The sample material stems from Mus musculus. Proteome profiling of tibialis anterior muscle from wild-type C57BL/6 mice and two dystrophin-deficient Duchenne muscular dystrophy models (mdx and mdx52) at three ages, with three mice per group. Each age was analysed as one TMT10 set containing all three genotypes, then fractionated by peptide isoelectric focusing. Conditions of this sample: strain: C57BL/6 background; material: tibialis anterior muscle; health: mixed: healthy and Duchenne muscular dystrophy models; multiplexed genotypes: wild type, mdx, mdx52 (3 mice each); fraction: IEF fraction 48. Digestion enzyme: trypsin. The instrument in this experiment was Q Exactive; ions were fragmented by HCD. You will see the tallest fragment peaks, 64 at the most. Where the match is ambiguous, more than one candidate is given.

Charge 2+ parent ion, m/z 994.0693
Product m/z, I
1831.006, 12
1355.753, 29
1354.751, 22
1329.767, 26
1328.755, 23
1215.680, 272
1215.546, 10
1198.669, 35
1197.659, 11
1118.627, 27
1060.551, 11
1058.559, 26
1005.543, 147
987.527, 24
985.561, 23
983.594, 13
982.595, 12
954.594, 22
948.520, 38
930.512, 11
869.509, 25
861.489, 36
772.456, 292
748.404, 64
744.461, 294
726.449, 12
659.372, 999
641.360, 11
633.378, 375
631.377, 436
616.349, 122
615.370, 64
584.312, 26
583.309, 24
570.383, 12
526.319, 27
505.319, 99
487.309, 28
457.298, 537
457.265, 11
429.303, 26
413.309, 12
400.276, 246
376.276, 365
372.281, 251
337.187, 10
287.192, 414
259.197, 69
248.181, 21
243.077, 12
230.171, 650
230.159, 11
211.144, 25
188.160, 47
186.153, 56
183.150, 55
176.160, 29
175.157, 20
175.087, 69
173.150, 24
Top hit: [TMT6plex]-GIGW[Oxidation]IPIGSLDQEK[TMT6plex], probability 90%
Mods: a TMT 6/10/11-plex tag on the N-terminus, oxidation on W4 and a TMT 6/10/11-plex tag on K14 | Mass error: +2.5 ppm | Source protein: Nebulin (Neb, A0A571BF58) | Measured neutral mass: 1986.124 Da
Peak labels: 183.150 = internal-IP-28, 211.144 = internal-IP, 230.171 = intact tag, 259.197 = a_1, 287.192 = b_1, 372.281 = a_2, 376.276 = y_1, 400.276 = b_2, 429.303 = a_3, 457.298 = b_3, 487.309 = y_2-18, 505.319 = y_2, 583.309 = internal-PIGSLD, 615.370 = y_3-18, 616.349 = y_3-17, 631.377 = a_4, 633.378 = y_3, 641.360 = b_4-18, 659.372 = b_4, 744.461 = a_5, 748.404 = y_4, 772.456 = b_5, 861.489 = y_5, 869.509 = b_6, 930.512 = y_6-18, 948.520 = y_6, 954.594 = a_7, 982.595 = b_7, 983.594 = b_7 M+1, 985.561 = p-17^2, 987.527 = y_7-18, 1005.543 = y_7, 1118.627 = y_8, 1197.659 = y_9-18, 1215.680 = y_9, 1328.755 = y_10, 1329.767 = y_10 M+1, 1354.751 = b_11, 1355.753 = b_11 M+1